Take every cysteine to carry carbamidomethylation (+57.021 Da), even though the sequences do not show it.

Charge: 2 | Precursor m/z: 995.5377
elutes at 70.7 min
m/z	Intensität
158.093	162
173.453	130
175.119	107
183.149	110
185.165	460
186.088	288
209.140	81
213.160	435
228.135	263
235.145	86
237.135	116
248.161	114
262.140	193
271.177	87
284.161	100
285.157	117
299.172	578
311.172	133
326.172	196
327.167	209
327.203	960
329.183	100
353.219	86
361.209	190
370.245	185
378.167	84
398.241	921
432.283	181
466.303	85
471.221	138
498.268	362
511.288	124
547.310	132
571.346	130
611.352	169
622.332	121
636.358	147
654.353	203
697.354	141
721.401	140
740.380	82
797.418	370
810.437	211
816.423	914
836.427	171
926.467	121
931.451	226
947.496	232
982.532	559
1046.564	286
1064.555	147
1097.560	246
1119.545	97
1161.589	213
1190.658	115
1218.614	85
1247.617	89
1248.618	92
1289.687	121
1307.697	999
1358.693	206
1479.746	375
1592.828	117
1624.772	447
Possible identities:
- VINALGDPIDGKGEIHVDK, probability 0.99
Formula: C87H144N24O29
Protein's organism: Fusobacterium nucleatum
Neutral mass: 1989.061 Da
Interpreted peaks: 158.093 = internal-NA-CO | 185.165 = a2 | 186.088 = internal-NA | 209.140 = internal-HV-CO | 213.160 = b2 | 228.135 = internal-IN | 237.135 = internal-HV | 262.140 = y2 | 299.172 = internal-INA | 326.172 = internal-DPI | 327.203 = b3 | 361.209 = y3 | 370.245 = a4 | 398.241 = b4 | 498.268 = y4 | 511.288 = internal-PIDGK | 611.352 = y5 | 654.353 = y12++ | 797.418 = y7 | 982.532 = y9 | 1097.560 = y10 | 1289.687 = y12-H2O | 1307.697 = y12 | 1479.746 = y14 | 1592.828 = y15

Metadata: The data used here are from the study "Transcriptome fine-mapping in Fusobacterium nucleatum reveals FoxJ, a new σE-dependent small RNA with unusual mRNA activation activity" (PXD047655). This sample is of Fusobacterium nucleatum subsp. nucleatum ATCC 23726 origin. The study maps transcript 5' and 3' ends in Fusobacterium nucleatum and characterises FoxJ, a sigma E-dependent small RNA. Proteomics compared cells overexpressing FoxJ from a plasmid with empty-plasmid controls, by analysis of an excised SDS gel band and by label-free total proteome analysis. Experimental condition: strain: ATCC 23726; material: cells; genome: NZ_CP028109.1. The peptides come from proteins digested with trypsin. Mass spectrometer: Orbitrap Fusion. Fragmentation method: HCD.